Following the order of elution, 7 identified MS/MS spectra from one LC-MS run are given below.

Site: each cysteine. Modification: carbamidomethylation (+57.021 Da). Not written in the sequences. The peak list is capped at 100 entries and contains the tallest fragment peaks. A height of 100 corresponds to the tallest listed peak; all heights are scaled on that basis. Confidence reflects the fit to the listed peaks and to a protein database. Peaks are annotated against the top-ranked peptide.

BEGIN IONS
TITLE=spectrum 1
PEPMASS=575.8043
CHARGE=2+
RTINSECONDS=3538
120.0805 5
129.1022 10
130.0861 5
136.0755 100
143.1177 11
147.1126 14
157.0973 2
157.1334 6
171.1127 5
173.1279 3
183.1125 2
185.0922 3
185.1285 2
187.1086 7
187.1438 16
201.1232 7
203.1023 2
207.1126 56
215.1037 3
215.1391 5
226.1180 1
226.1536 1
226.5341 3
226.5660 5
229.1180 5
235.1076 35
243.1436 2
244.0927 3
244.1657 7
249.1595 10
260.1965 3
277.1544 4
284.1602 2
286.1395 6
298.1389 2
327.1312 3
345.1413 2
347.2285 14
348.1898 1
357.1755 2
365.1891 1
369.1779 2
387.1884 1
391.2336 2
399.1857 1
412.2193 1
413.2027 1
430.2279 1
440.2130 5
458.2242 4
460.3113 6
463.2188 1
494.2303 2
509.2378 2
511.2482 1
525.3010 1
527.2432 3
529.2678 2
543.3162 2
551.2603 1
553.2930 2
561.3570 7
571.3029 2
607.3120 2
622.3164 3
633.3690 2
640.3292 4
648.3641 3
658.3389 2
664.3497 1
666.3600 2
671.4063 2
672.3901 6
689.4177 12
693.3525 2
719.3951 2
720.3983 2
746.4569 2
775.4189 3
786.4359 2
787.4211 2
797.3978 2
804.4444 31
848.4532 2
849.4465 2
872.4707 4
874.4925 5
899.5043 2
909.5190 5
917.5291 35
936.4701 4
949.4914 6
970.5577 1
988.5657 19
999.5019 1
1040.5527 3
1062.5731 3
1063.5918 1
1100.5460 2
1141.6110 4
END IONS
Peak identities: y1+ at 147.1126, y3+ at 365.1891, y4+ at 494.2303, y5+ at 607.3120, y6+ at 720.3983, y7+ at 849.4465, y8+ at 936.4701, b2+ at 215.1391, b7+ at 786.4359, y1-H2O+ at 129.1022, y1-NH3+ at 130.0861, y2-NH3+ at 201.1232, y4-CH4SO+ at 430.2279, y5-CH4SO+ at 543.3162, y8-CH4SO+ at 872.4707, b3-H2O+ at 284.1602, b4-H2O+ at 413.2027, a2+ at 187.1438
Possible identities:
* TLSEIIEM(ox)AK [0.90]
Formula: C49H87N11O18S
Monoisotopic mass: 1149.5951 Da
Backbone bonds with an ion: 7 of 9
Probable second peptide in the scan: YALDQTISIK, charge 2, m/z 576.32; its peaks: b2+ at 235.1076, y2+ at 260.1965, y3+ at 347.2285, y4+ at 460.3113, b4+ at 463.2188, y6+ at 689.4177, y7+ at 804.4444, y8+ at 917.5291, y9+ at 988.5657

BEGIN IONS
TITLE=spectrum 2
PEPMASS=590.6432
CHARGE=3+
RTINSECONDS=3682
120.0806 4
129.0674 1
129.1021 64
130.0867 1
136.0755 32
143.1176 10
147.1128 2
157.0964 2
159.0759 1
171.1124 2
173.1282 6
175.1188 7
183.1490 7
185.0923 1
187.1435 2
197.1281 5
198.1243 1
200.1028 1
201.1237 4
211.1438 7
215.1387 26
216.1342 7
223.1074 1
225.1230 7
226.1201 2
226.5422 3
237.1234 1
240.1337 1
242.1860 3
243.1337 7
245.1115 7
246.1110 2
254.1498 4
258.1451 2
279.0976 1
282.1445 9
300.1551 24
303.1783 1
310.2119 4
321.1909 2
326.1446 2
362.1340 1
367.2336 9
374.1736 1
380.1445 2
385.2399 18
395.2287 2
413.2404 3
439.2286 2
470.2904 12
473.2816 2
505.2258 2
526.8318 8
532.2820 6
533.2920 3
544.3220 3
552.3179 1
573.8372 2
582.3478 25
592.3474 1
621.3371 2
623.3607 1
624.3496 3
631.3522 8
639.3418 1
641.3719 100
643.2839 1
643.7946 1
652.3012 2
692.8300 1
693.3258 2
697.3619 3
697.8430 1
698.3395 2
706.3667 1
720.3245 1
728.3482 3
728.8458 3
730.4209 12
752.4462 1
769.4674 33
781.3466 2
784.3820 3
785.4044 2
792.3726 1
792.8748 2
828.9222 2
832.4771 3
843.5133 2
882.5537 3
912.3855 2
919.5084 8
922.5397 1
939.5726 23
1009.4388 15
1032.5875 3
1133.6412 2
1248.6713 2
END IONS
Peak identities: y1+ at 147.1128, y4+ at 533.2920, y7+ at 832.4771, y8+ at 919.5084, y9+ at 1032.5875, y10+ at 1133.6412, y11+ at 1248.6713, y12++ at 706.3667, y14++ at 785.4044, y15++ at 828.9222, b2+ at 201.1237, b3+ at 258.1451, y1-H2O+ at 129.1021, y1-NH3+ at 130.0867, y12-H2O++ at 697.3619, b3-H2O+ at 240.1337, b7-H2O+ at 720.3245, a2+ at 173.1282, immonium Y at 136.0755
Possible identities:
* LSGTYDTISSIVKEEK [0.90]
Formula: C77H128N18O29
Monoisotopic mass: 1768.9095 Da
Backbone bonds with an ion: 11 of 15

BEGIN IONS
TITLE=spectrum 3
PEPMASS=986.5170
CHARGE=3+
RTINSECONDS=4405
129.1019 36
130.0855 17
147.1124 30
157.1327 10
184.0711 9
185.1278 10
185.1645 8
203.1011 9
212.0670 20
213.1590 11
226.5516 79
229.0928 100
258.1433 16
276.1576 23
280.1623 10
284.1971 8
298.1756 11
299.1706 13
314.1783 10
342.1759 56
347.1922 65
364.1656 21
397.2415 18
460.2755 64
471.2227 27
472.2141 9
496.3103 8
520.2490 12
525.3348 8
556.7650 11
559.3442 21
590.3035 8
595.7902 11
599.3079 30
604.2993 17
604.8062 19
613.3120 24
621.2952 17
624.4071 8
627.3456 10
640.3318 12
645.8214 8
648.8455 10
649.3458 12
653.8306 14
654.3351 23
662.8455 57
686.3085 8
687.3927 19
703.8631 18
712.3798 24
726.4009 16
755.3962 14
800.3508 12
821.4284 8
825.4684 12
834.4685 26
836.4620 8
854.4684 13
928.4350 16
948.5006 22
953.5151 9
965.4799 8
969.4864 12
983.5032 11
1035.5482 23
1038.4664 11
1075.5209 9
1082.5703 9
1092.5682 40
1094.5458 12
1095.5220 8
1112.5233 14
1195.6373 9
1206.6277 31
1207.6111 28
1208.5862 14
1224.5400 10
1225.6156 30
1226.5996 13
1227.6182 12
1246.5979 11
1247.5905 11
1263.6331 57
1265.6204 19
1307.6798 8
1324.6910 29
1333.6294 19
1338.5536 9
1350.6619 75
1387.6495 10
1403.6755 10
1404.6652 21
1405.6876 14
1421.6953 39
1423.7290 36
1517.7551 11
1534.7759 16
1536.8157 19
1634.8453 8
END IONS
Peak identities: y1+ at 147.1124, y2+ at 276.1576, y3+ at 347.1922, y4+ at 460.2755, y5+ at 559.3442, y6+ at 687.3927, y7+ at 834.4685, y8+ at 948.5006, y9+ at 1035.5482, y10+ at 1092.5682, y12+ at 1263.6331, y13+ at 1350.6619, y14+ at 1421.6953, y15+ at 1534.7759, b2+ at 229.0928, b3+ at 342.1759, b4+ at 471.2227, b6+ at 686.3085, b7+ at 800.3508, b8+ at 928.4350, b10+ at 1112.5233, b10++ at 556.7650, b11+ at 1225.6156, b11++ at 613.3120, b12+ at 1324.6910, b12++ at 662.8455, b13++ at 712.3798, b14+ at 1536.8157, y1-H2O+ at 129.1019, y1-NH3+ at 130.0855, y2-H2O+ at 258.1433, y12-NH3+ at 1246.5979, y13-NH3+ at 1333.6294, y14-H2O+ at 1403.6755, y14-NH3+ at 1404.6652, y15-NH3+ at 1517.7551, b2-NH3+ at 212.0670, b11-H2O+ at 1207.6111, b11-NH3+ at 1208.5862, b11-H2O++ at 604.2993, b11-NH3++ at 604.8062, b12-H2O++ at 653.8306, b12-NH3++ at 654.3351, b13-NH3++ at 703.8631, a3+ at 314.1783, LA-CO internal at 157.1327, LA internal at 185.1278, IV-CO internal at 185.1645, IV internal at 213.1590, PSI-H2O internal at 280.1623, VLA internal at 284.1971, PSI internal at 298.1756, PSIV internal at 397.2415, PSIVV internal at 496.3103, y12-NH3+ M+1 at 1247.5905
Possible identities:
* NNIEQSNKPSIVVLASGNGSNFQVLAEK [0.99]
Formula: C127H209N37O44
Monoisotopic mass: 2956.5254 Da
Backbone bonds with an ion: 23 of 27

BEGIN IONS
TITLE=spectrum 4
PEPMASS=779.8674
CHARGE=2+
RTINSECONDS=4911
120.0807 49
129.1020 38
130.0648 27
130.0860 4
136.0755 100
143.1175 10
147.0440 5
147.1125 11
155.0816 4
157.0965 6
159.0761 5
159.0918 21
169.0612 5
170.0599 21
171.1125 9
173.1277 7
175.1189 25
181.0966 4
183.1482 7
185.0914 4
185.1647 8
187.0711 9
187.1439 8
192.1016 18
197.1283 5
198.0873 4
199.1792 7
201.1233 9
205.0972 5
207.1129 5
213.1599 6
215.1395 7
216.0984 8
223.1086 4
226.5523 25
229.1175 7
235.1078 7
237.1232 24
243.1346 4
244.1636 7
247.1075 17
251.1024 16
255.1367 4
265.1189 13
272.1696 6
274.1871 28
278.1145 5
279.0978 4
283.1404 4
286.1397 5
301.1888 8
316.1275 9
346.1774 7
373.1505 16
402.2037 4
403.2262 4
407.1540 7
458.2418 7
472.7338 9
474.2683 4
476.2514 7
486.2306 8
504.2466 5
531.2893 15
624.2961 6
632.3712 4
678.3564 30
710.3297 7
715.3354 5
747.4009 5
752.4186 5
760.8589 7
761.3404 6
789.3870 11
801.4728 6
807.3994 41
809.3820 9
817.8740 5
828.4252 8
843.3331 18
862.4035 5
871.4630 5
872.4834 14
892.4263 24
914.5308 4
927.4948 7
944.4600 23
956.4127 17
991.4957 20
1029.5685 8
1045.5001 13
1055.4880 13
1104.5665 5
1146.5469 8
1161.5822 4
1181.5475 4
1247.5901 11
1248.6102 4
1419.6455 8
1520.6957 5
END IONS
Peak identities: y1+ at 147.1125, y6+ at 843.3331, y7+ at 956.4127, y8+ at 1055.4880, y12++ at 715.3354, b2+ at 187.0711, b5+ at 504.2466, y1-H2O+ at 129.1020, y1-NH3+ at 130.0860, y7-CH4SO+ at 892.4263, y8-CH4SO+ at 991.4957, y9-CH4SO+ at 1104.5665, b2-H2O+ at 169.0612, b3-H2O+ at 316.1275, b4-H2O+ at 373.1505, b5-H2O+ at 486.2306, a2+ at 159.0761, a5+ at 476.2514, immonium F at 120.0807, immonium W at 159.0918
Possible identities:
* EGFGLVISEM(ox)M(ox)WK [0.99]
Formula: C70H107N15O21S2
Monoisotopic mass: 1557.7207 Da
Backbone bonds with an ion: 6 of 12

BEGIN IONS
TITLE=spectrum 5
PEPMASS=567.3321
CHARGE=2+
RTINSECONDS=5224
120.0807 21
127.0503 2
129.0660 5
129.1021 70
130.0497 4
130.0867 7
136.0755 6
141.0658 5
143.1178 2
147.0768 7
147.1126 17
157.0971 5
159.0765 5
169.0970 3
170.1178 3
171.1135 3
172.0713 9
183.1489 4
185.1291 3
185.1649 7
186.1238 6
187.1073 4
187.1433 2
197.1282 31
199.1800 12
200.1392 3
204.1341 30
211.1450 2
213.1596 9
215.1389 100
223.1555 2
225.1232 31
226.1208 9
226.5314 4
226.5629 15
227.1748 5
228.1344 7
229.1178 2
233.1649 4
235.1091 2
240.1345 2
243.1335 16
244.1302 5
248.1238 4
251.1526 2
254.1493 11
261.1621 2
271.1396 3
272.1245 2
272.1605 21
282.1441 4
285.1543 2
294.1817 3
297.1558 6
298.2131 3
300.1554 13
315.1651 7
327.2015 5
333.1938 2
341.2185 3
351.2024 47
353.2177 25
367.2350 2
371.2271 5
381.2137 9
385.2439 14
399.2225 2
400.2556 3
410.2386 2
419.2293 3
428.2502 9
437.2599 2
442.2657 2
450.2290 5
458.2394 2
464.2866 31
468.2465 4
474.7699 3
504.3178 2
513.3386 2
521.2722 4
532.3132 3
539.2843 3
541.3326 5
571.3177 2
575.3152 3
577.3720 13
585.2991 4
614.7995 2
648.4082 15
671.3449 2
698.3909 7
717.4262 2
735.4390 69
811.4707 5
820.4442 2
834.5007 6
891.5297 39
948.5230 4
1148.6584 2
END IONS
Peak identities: y1+ at 147.1126, y2+ at 204.1341, y3+ at 351.2024, y4+ at 464.2866, y5+ at 577.3720, y6+ at 648.4082, y7+ at 735.4390, y8+ at 834.5007, y9+ at 891.5297, b2+ at 243.1335, b3+ at 300.1554, b4+ at 399.2225, y1-H2O+ at 129.1021, y1-NH3+ at 130.0867, y2-H2O+ at 186.1238, y2-NH3+ at 187.1073, y3-H2O+ at 333.1938, y7-H2O+ at 717.4262, y9-H2O++ at 437.2599, b2-H2O+ at 225.1232, b3-H2O+ at 282.1441, b4-H2O+ at 381.2137, b5-H2O+ at 468.2465, b6-H2O+ at 539.2843, a2+ at 215.1389, a3+ at 272.1605, a4+ at 371.2271, SA-H2O internal at 141.0658, LG-CO internal at 143.1178, GV internal at 157.0971, SA internal at 159.0765, LG internal at 171.1135, AI internal at 185.1291, IL-CO internal at 199.1800, IL internal at 227.1748, LF-CO internal at 233.1649, GVS internal at 244.1302, LF internal at 261.1621, AIL internal at 298.2131, GVSA internal at 315.1651, SAIL internal at 385.2439, immonium F at 120.0807
Possible identities:
* ELGVSAILFGK [0.99]
Formula: C53H88N12O15
Monoisotopic mass: 1132.6492 Da
Backbone bonds with an ion: 9 of 10

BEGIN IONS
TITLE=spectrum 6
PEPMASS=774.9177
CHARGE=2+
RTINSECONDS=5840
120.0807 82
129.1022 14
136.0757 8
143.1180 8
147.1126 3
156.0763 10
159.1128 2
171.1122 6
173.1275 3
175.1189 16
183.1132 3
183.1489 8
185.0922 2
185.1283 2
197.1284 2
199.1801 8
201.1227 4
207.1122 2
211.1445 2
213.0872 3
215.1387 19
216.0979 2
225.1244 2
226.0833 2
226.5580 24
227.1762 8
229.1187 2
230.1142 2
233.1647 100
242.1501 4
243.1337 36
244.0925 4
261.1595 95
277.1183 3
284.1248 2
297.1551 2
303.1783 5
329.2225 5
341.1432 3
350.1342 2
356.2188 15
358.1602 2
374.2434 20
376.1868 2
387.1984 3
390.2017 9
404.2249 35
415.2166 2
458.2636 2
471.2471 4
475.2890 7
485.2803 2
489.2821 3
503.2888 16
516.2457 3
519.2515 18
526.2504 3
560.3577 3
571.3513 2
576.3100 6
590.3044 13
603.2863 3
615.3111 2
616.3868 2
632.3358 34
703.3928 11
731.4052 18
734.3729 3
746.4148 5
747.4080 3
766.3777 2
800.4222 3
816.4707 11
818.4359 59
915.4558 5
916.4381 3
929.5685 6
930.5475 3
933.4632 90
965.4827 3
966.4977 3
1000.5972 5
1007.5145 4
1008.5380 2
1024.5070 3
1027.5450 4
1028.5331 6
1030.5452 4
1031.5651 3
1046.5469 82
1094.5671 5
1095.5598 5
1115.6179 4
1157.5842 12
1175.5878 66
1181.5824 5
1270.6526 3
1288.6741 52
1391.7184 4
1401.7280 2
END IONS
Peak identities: y1+ at 175.1189, y2+ at 303.1783, y3+ at 404.2249, y4+ at 519.2515, y5+ at 632.3358, y8+ at 933.4632, y9+ at 1046.5469, y10+ at 1175.5878, y11+ at 1288.6741, b2+ at 261.1595, b3+ at 374.2434, b4+ at 503.2888, b7+ at 818.4359, y3-NH3+ at 387.1984, y5-NH3+ at 615.3111, y8-H2O+ at 915.4558, y8-NH3+ at 916.4381, y9-H2O+ at 1028.5331, y10-H2O+ at 1157.5842, y11-H2O+ at 1270.6526, b4-H2O+ at 485.2803, b7-H2O+ at 800.4222, a2+ at 233.1647, a4+ at 475.2890, LL-CO internal at 199.1801, LE-CO internal at 215.1387, LE-H2O internal at 225.1244, LL internal at 227.1762, LD internal at 229.1187, TQ internal at 230.1142, LE internal at 243.1337, LLE internal at 356.2188, ELD internal at 358.1602, LDSV internal at 415.2166, LELD internal at 471.2471, immonium F at 120.0807
Possible identities:
* FLLELDSVLDTQR [0.99]
Formula: C69H113N17O23
Monoisotopic mass: 1547.8195 Da
Backbone bonds with an ion: 10 of 12
Probable second peptide in the scan: LSSFDALIIPGGFGR, charge 2, m/z 775.42; its peaks: b2+ at 201.1227, y6+ at 590.3044, y7+ at 703.3928, b7+ at 734.3729, y8+ at 816.4707, y10+ at 1000.5972, y11+ at 1115.6179

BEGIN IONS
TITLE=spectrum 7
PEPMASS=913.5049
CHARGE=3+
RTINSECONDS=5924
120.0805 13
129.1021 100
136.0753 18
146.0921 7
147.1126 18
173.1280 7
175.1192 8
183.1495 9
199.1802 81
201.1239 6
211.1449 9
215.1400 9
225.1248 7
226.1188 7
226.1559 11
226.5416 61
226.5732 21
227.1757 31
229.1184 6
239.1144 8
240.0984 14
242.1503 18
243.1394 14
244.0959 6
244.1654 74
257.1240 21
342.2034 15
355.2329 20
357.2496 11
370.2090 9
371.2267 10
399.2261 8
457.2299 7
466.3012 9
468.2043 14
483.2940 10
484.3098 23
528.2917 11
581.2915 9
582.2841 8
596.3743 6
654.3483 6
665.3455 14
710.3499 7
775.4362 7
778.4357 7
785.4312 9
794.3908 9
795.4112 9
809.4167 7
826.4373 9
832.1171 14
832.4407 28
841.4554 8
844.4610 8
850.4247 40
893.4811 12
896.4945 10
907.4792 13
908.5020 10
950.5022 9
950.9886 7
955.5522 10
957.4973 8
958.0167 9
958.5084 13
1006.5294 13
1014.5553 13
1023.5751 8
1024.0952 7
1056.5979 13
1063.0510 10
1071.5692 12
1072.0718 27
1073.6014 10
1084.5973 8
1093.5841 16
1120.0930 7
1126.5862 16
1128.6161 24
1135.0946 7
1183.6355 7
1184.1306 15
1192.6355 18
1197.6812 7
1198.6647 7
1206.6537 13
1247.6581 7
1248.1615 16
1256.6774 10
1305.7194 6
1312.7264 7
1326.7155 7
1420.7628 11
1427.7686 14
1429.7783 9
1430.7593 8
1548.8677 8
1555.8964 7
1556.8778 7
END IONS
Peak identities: y1+ at 147.1126, y2+ at 244.1654, y3+ at 357.2496, y8+ at 955.5522, y9+ at 1084.5973, y10+ at 1197.6812, y11+ at 1326.7155, y12+ at 1427.7686, y13++ at 778.4357, y15++ at 893.4811, y16++ at 958.0167, y17++ at 1014.5553, y18++ at 1072.0718, y19++ at 1128.6161, y20++ at 1192.6355, y21++ at 1256.6774, b2+ at 227.1757, b3+ at 355.2329, b4+ at 483.2940, b5+ at 596.3743, b10+ at 1183.6355, b21++ at 1248.1615, y1-H2O+ at 129.1021, y2-H2O+ at 226.1559, y18-H2O++ at 1063.0510, y19-NH3++ at 1120.0930, y20-NH3++ at 1184.1306, y21-H2O++ at 1247.6581, a2+ at 199.1802, LDL internal at 342.2034, LQQ internal at 370.2090, DLEV internal at 457.2299
Possible identities:
* LLQQLDLEVMKTELENELNKIPK [0.99]
Formula: C121H208N30O39S
Monoisotopic mass: 2737.4936 Da
Backbone bonds with an ion: 16 of 22

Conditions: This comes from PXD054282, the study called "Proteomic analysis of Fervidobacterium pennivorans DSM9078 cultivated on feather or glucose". Material from Fervidobacterium pennivorans DSM 9078 was analysed. The sample: strain: DSM 9078; genome: CP003260. Enzyme: trypsin. Data were collected on Orbitrap Exploris 480.